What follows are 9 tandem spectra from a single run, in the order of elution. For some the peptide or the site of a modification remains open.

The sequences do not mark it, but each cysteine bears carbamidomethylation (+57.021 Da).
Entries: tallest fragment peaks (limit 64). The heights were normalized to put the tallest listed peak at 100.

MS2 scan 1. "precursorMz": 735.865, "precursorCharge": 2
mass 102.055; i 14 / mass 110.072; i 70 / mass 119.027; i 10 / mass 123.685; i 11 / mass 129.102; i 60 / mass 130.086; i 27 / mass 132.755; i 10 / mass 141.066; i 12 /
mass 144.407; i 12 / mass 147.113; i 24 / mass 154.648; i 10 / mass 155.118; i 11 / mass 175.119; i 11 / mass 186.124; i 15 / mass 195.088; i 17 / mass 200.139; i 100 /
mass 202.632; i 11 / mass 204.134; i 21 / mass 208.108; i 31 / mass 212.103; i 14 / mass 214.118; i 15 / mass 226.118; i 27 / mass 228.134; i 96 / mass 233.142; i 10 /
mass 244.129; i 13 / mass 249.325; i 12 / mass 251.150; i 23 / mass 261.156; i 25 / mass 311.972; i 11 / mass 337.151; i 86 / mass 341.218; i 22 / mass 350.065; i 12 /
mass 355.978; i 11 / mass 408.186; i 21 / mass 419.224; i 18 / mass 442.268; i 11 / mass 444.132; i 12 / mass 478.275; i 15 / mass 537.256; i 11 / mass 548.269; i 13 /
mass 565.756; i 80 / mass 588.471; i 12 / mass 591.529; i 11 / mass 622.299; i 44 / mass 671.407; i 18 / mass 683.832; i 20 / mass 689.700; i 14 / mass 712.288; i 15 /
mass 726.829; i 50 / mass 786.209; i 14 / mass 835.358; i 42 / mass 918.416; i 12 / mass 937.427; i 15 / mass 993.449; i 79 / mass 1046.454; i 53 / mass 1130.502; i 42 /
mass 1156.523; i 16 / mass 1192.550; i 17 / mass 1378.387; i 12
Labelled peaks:
- 102.06: E immonium
- 110.07: H immonium
- 129.10: y(1)-H2O
- 130.09: y(1)-NH3
- 147.11: y(1)
- 195.09: internal-HG
- 200.14: a(2)
- 228.13: b(2)
- 244.13: y(2)-NH3
- 251.15: internal-IH
- 261.16: y(2)
- 341.22: b(3)
- 419.22: y(4)
- 478.28: b(4)
- 548.27: y(5)
- 565.76: y(11) 2+
- 622.30: y(12) 2+
- 918.42: y(9)-H2O
- 993.45: y(10)
- 1130.50: y(11)
- 1192.55: b(12)-H2O
Suggested sequence: NIIHGSDSVESANK (confidence 0.99)
Calculated mass: 1469.7110 Da; Protein's organism: Sparus aurata; Measured neutral mass: 1469.715 Da

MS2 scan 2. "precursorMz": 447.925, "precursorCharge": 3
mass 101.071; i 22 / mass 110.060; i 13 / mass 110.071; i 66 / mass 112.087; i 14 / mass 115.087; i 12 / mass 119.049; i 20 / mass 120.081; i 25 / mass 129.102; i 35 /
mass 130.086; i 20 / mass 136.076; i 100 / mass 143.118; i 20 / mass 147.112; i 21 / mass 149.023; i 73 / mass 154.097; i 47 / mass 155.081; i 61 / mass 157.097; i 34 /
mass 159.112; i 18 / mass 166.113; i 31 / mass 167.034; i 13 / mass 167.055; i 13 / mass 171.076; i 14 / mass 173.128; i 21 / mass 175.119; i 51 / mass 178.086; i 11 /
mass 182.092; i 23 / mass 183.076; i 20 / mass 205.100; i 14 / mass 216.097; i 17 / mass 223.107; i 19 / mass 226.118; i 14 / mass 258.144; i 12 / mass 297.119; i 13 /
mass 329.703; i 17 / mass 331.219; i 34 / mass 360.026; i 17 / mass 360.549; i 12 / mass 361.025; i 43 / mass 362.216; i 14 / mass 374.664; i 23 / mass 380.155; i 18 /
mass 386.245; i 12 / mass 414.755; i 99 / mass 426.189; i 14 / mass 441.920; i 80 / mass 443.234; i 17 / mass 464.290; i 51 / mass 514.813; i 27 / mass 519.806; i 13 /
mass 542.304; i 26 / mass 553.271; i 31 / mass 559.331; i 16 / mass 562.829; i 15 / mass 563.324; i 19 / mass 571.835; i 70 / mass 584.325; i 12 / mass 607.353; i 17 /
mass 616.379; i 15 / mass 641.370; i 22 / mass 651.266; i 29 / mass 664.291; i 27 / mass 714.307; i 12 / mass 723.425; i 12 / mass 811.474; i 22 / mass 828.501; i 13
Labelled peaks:
- 101.07: a(1)
- 112.09: R-NH3 immonium
- 129.10: internal-VG-CO
- 157.10: internal-VG
- 166.11: y(2) 2+
- 175.12: y(1)
- 182.09: b(2)-H2O
- 183.08: b(2)-NH3
- 216.10: internal-NT
- 258.14: internal-TVG
- 297.12: b(3)-NH3
- 329.70: y(5) 2+
- 331.22: y(2)
- 386.25: y(6) 2+
- 414.76: y(7) 2+
- 441.92: precursor-H2O 3+
- 443.23: y(3)-NH3
- 464.29: y(8) 2+
- 514.81: y(9) 2+
- 542.30: y(4)-NH3
- 553.27: b(6)-H2O
- 559.33: y(4)
- 562.83: y(10)-H2O 2+
- 563.32: y(10)-NH3 2+
- 571.84: y(10) 2+
- 584.33: b(11) 2+
- 607.35: y(11) 2+
- 641.37: y(5)-NH3
- 811.47: y(7)-NH3
- 828.50: y(7)
Suggested sequence: QANTVGLVVERR (confidence 0.99)
Calculated mass: 1340.7524 Da; Protein's organism: Sparus aurata; Measured neutral mass: 1340.753 Da

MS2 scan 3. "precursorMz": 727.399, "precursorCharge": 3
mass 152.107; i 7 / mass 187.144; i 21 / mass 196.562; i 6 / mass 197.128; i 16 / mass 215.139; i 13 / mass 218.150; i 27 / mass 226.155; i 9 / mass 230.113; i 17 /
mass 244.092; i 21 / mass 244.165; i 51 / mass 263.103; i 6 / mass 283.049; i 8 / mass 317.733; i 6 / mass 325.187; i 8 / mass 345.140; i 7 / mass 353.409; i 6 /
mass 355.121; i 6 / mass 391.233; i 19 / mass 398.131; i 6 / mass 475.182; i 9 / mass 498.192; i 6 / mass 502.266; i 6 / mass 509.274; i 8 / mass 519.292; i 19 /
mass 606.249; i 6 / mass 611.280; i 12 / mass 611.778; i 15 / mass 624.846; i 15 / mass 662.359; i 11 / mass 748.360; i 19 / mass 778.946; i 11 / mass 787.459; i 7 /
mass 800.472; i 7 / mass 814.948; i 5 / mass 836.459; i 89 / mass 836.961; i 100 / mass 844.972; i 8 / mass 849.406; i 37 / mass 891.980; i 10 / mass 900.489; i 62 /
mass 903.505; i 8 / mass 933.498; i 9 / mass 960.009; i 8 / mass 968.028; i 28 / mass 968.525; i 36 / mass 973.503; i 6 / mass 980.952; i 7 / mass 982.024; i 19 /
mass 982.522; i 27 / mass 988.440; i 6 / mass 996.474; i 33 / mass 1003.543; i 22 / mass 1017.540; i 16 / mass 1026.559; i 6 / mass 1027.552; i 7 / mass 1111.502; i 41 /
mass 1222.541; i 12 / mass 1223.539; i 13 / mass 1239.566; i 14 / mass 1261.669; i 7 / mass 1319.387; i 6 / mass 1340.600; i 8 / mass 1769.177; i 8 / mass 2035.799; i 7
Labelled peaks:
- 218.15: y(2)
- 509.27: y(4)
- 662.36: b(5)
- 778.95: b(13) 2+
- 836.46: y(7)
- 891.98: y(15) 2+
- 900.49: b(15) 2+
- 903.51: b(7)
- 933.50: y(8)
- 973.50: b(8)-NH3
- 982.02: b(16) 2+
- 982.52: b(16) 2+ isotope
- 1003.54: y(17)-H2O 2+
- 1017.54: b(17) 2+
Suggested sequence: RIQTYLQSTRPIVDQYAK (confidence 0.99)
Calculated mass: 2179.1750 Da; Protein's organism: Sparus aurata; Measured neutral mass: 2179.175 Da

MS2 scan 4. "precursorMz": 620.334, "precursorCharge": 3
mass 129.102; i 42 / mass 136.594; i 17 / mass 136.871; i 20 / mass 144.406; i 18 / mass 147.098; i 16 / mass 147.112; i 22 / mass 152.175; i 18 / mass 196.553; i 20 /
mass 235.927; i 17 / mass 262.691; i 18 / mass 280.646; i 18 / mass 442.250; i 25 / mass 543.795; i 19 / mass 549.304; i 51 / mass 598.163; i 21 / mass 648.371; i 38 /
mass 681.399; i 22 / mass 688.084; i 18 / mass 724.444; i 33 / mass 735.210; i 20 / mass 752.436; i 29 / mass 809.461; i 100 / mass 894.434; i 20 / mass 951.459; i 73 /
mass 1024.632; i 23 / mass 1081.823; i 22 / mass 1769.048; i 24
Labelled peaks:
- 129.10: y(1)-H2O
- 147.11: y(1)
- 549.30: y(5)
- 648.37: y(6)
- 681.40: b(6)
- 724.44: a(7)
- 752.44: b(7)
- 809.46: b(8)
- 894.43: y(8)
- 951.46: y(9)
Suggested sequence: LNRLPSAGVGDMVMATVK (confidence 0.90)
Calculated mass: 1857.9805 Da; Protein's organism: Sparus aurata; Measured neutral mass: 1857.980 Da

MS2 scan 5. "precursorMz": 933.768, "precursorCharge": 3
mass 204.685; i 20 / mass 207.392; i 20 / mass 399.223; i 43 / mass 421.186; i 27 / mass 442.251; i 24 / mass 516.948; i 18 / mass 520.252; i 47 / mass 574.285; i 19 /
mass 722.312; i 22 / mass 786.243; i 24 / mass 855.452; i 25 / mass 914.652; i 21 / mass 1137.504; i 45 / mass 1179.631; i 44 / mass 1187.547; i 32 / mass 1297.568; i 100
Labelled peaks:
- 399.22: internal-PTVT
- 421.19: y(4)
- 520.25: y(5)
- 722.31: y(7)
- 1137.50: y(20) 2+
- 1297.57: y(12)
Suggested sequence: IDPTVTMMQVEEKPDVTYSDVGGCK (confidence 0.60); or another sequence or form (confidence 0.40)
Measured neutral mass: 2798.282 Da

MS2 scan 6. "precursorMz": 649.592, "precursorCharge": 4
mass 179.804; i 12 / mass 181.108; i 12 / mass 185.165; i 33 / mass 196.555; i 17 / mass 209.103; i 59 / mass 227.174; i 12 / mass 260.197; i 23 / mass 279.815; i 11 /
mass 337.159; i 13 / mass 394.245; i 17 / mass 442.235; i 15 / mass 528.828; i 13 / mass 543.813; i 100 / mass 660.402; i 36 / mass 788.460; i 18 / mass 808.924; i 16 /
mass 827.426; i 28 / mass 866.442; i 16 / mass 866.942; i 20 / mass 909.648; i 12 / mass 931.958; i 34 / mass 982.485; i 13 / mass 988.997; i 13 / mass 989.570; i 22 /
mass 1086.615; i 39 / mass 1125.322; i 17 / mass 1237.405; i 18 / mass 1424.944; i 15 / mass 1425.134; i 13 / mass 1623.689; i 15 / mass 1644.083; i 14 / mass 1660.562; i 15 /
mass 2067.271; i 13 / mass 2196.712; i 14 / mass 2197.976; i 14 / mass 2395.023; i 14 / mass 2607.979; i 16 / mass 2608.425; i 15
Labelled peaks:
- 181.11: a(2)
- 209.10: b(2)
- 337.16: b(3)
- 660.40: y(6)
- 788.46: y(7)
- 808.92: y(14) 2+
- 866.44: y(15) 2+
- 866.94: y(15) 2+ isotope
- 931.96: y(16) 2+
Suggested sequence: AHQGLLLMDTTFRDAHQSLLATR (confidence 0.90)
Calculated mass: 2594.3387 Da; Protein's organism: Sparus aurata; Measured neutral mass: 2594.339 Da

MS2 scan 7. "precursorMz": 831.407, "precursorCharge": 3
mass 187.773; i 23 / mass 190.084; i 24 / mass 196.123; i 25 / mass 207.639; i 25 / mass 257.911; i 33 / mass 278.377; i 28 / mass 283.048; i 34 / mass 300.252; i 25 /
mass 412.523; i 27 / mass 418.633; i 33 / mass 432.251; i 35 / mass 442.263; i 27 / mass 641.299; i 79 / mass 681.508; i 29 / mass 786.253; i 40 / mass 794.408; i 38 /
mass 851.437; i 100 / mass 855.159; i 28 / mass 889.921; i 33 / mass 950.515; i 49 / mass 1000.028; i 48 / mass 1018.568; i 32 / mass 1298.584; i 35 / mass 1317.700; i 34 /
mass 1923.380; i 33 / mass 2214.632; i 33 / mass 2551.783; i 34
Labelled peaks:
- 641.30: b(6)
- 851.44: b(8)
- 950.52: b(9)
- 1298.58: y(11)
Suggested sequence: AFHADVPLVLMNSFNTDEDTKK (confidence 0.60); or another sequence or form (confidence 0.40)
Measured neutral mass: 2491.199 Da

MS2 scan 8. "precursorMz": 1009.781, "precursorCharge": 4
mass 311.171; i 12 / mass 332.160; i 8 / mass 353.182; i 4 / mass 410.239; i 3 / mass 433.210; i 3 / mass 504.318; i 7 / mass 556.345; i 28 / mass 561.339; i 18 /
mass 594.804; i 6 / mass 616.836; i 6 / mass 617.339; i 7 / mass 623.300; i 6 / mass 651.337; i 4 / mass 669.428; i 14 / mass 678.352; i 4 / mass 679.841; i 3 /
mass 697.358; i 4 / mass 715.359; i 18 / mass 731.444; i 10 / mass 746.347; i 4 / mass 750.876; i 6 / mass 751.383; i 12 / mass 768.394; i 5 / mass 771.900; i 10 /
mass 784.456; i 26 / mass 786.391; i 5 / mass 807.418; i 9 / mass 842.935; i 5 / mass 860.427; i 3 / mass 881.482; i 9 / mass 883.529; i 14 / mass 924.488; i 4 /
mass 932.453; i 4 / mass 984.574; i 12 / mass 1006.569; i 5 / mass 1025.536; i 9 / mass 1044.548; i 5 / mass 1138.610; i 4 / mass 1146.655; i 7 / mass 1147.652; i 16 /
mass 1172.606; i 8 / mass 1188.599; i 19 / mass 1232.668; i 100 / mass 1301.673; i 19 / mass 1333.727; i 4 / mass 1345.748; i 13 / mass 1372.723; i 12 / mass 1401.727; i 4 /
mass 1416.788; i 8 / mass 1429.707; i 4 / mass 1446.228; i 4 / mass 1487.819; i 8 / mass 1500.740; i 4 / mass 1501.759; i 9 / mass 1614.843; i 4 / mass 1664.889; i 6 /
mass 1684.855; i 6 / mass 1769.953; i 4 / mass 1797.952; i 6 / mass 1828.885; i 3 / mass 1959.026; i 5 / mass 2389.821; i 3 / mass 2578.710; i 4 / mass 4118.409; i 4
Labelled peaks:
- 311.17: internal-PNV
- 332.16: internal-PYA
- 353.18: b(4)-NH3
- 410.24: internal-PNVV
- 556.35: y(5)
- 594.80: b(11) 2+
- 617.34: y(17) 3+
- 651.34: b(12) 2+
- 669.43: y(6)
- 678.35: b(13)-NH3 2+
- 751.38: b(14) 2+
- 784.46: y(7)
- 883.53: y(8)
- 984.57: y(9)
- 1025.54: b(10)
- 1188.60: b(11)
- 1301.67: b(12)
- 1333.73: y(12)
- 1372.72: b(13)
- 1401.73: b(26) 2+
- 1501.76: b(14)
- 1614.84: b(15)
- 1664.89: y(15)
Suggested sequence: LANAIERDAAYLAELETLDNGKPYAVSYTVDIPNVVK (confidence 0.90)
Calculated mass: 4035.0841 Da; Measured neutral mass: 4035.095 Da

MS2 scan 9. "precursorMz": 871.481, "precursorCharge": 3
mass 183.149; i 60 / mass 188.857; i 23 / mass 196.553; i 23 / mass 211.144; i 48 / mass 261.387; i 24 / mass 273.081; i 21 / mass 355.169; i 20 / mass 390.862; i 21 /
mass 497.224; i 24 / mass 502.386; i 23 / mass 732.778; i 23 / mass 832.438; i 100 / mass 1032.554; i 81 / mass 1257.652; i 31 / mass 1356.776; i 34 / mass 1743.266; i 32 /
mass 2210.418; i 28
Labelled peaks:
- 832.44: y(8)
- 1032.55: y(10)
- 1257.65: b(11)
Suggested sequence: VMQEEIFGPLLPILSIGSLDEAIK (confidence 0.60); or another sequence or form (confidence 0.40)
Measured neutral mass: 2611.421 Da

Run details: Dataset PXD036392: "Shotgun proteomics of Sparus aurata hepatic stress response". Sampled organism(s): Sparus aurata. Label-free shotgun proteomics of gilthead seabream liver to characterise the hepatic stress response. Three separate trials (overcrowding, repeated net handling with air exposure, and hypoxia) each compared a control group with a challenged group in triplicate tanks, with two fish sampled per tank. Sample details: material: liver; trial: overcrowding; time: 54 days. Digestion: trypsin. Analysis was carried out on Q Exactive.